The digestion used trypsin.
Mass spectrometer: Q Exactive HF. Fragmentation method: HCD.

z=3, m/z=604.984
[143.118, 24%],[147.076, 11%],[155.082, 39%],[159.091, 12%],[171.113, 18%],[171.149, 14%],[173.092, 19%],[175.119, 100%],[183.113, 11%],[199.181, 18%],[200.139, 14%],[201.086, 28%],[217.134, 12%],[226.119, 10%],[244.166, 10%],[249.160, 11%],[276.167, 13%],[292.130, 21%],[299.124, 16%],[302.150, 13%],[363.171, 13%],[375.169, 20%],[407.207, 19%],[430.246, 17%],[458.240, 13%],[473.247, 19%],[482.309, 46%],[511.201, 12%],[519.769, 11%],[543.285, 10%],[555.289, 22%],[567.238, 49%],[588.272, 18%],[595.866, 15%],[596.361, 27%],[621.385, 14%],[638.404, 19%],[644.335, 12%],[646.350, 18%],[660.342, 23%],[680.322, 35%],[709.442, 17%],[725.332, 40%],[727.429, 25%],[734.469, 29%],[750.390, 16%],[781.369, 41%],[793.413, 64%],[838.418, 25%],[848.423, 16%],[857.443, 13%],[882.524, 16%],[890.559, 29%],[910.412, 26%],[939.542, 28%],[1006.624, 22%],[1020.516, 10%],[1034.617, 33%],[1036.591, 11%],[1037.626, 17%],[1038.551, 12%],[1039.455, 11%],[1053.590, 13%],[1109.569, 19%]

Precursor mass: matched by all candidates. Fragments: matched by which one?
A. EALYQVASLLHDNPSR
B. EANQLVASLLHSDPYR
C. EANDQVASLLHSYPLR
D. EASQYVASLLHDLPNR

Option A: EALYQVASLLHDNPSR. The number of matched b and y ions is 11 for A, 2 for B, 2 for C and 2 for D.

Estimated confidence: very strong, 99%
Peak assignments: y1+ (175.119) | y6+ (725.332) | b2+ (201.086) | y7+ (838.418) | y12-NH3++ (660.342) | y10++ (555.289) | y10+ (1109.569) | y4+ (473.247) | a2+ (173.092) | y5+ (588.272) | y13++ (750.390) | y6++ (363.171) | y9++ (519.769) | y9-H2O+ (1020.516)